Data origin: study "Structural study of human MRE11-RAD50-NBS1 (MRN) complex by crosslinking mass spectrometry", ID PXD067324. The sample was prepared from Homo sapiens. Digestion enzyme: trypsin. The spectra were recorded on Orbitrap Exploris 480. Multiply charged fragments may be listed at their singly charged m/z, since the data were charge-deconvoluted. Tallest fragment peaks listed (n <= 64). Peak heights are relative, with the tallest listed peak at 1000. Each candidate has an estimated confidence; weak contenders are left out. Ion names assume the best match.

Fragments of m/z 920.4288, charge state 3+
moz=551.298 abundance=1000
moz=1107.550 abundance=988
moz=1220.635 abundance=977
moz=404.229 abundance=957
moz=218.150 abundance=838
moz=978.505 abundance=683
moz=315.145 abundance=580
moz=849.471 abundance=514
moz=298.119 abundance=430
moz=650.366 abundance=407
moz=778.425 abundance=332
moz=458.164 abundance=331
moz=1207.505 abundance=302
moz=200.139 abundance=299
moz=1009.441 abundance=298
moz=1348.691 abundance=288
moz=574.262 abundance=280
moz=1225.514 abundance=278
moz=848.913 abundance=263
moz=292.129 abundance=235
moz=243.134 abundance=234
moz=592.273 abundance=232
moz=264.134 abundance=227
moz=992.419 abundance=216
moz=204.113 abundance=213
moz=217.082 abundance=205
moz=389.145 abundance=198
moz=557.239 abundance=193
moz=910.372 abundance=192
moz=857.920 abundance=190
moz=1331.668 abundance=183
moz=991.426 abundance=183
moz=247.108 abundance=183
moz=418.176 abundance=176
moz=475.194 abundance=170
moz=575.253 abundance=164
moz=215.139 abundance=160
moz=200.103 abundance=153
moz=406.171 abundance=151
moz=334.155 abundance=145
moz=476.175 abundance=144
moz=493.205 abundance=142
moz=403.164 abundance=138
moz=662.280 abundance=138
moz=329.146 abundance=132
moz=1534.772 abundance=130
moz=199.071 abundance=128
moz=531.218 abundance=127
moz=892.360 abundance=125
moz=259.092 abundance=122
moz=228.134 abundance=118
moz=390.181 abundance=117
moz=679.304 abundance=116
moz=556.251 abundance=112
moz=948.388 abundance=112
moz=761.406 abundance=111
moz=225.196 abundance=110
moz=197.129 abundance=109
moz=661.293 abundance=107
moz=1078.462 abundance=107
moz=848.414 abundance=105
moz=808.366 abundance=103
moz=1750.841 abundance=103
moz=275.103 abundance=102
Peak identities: y2 +AK = 218.150, y3 +W = 404.229, y4 +F = 551.298, y5 +V = 650.366, y6 +Q = 778.425, y8 +EA = 978.505, y9 +E = 1107.550, y10 +L = 1220.635, y11 +Q = 1348.691, y12 +W = 1534.772, y14 +SE = 1750.841, b2 +QY = 292.129, b3 +N = 406.171, b4 +S = 493.205, b5 +V = 592.273, b6 +S = 679.304, b8 +C[Propionamide]G = 910.372, b9 +V = 1009.441, b11 +SE = 1225.514, y2-H2O = 200.139, y6-NH3 = 761.406, y11-NH3 = 1331.668, b2-NH3 = 275.103, b3-NH3 = 389.145, b4-H2O = 475.194, b4-NH3 = 476.175, b5-H2O = 574.262, b6-H2O = 661.293, b6-NH3 = 662.280, b8-H2O = 892.360, b9-H2O = 991.426, b9-NH3 = 992.419, b10-H2O = 1078.462, b11-H2O = 1207.505, a2 = 264.134, SE-H2O internal = 199.071, AQ internal = 200.103, LE-CO internal = 215.139, SE internal = 217.082, QV internal = 228.134, LE internal = 243.134, EE internal = 259.092, WQ internal = 315.145, EAQ internal = 329.146, FW internal = 334.155, SEW internal = 403.164, VSC[Propionamide]G internal = 418.176, SEWQ internal = 531.218
Candidates, best first:
1) QYNSVSC[Propionamide]GVSEWQLEEAQVFWAK (confidence 0.75)
Precursor neutral mass: 2758.265 Da